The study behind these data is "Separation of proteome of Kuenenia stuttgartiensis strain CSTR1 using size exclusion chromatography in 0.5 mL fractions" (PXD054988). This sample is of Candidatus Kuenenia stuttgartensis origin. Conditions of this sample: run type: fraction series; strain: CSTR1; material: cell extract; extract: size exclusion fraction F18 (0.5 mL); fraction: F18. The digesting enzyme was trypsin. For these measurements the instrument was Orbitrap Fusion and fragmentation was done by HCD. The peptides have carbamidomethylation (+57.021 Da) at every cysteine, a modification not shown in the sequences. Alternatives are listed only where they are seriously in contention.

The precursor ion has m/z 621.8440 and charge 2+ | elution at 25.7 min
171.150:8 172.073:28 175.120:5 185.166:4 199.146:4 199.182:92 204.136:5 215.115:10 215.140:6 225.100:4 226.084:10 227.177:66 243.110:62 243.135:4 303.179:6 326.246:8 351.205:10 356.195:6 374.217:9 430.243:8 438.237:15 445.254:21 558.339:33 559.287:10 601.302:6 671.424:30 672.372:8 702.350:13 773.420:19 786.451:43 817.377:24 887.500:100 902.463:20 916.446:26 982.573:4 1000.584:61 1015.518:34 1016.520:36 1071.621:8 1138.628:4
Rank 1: NGALTDIIAAGAR [very strong, 99%]
Modifications: none; Protein match: Aconitate hydratase A (acnA, Q1Q0V3); Residues whose order the peaks leave open: N1-G2, G11-A12
Peak labels:
m/z 172.073: b2
m/z 175.120: y1
m/z 215.115: a3
m/z 215.140: int LT
m/z 225.100: b3-H2O
m/z 226.084: b3-NH3
m/z 243.110: b3
m/z 303.179: y3
m/z 356.195: b4
m/z 374.217: y4
m/z 445.254: y5
m/z 558.339: y6
m/z 671.424: y7
m/z 786.451: y8
m/z 887.500: y9
m/z 982.573: y10-H2O
m/z 1000.584: y10
m/z 1071.621: y11
Probable second peptide in the scan: IIVVDTYSFGK [z=2] - y2 204.136, b2 227.177, b3 326.246, y3 351.205, y4 438.237, y5 601.302, y6 702.350, y7 817.377, y8 916.446, y9 1015.518